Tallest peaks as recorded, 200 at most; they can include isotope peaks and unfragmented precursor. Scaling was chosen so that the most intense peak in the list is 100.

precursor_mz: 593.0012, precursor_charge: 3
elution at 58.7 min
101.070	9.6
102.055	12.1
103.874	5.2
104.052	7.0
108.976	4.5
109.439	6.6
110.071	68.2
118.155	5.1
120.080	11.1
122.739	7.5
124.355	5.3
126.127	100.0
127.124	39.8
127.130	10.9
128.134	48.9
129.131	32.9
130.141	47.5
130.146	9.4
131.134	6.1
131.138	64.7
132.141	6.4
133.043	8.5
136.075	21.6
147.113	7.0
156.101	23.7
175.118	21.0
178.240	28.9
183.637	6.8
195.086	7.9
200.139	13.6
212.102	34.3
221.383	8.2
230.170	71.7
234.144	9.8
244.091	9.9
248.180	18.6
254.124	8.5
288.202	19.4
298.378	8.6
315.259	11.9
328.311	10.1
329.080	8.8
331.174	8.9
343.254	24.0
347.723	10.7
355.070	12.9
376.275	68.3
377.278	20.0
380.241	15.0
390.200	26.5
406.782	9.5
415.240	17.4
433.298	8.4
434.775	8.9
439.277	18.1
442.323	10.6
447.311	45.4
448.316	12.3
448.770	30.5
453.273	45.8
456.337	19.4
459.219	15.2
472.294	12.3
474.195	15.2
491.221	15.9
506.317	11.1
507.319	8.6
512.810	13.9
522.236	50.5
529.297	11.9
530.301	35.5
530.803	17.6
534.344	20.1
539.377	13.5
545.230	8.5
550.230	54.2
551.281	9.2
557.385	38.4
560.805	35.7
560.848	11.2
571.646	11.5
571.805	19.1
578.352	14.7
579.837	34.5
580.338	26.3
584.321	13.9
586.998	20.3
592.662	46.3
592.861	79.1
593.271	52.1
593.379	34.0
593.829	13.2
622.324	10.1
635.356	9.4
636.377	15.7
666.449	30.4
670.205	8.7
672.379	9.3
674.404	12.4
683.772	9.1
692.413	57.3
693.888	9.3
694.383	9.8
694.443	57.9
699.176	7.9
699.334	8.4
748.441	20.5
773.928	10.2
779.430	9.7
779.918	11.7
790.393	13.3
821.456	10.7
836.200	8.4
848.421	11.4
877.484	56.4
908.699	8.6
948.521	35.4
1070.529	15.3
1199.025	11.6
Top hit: [+229.1629]-LEYIEAHGTGTK[+229.1629] - near certain, 99%
Formula: C74[13C]8H131N17[15N]2O24
Explained intensity: 38%
From protein: Fatty acid synthase (FASN, A0ABI7YDG3)
Protein positions: 440-451
Neutral mass: 1775.982 Da
Specificity: one end was not made by the enzyme
Interpreted peaks: 376.275 -> y1 | 534.344 -> y3 | 692.413 -> y5 | 415.240 -> y6++ | 343.254 -> b1 | 472.294 -> b2 | 635.356 -> b3 | 748.441 -> b4 | 877.484 -> b5 | 948.521 -> b6 | 571.805 -> b8++ | 622.324 -> b9++ | 674.404 -> y5-H2O | 315.259 -> a1 | 586.998 -> precursor-H2O+++ | 102.055 -> Imm-E | 110.071 -> Imm-H | 136.075 -> Imm-Y | 230.170 -> tag ion | 126.127 -> reporter ion | 127.124 -> reporter ion | 127.130 -> reporter ion | 128.134 -> reporter ion | 129.131 -> reporter ion | 130.141 -> reporter ion | 130.146 -> reporter ion | 131.134 -> reporter ion | 131.138 -> reporter ion | 132.141 -> reporter ion 13C | 377.278 -> y1 13C

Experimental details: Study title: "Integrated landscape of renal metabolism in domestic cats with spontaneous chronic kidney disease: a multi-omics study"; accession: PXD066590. Material from Felis catus was analysed. Sample conditions: material: kidney cortex. Proteins were proteolysed with trypsin. Tandem mass spectra were obtained on Orbitrap Fusion Lumos.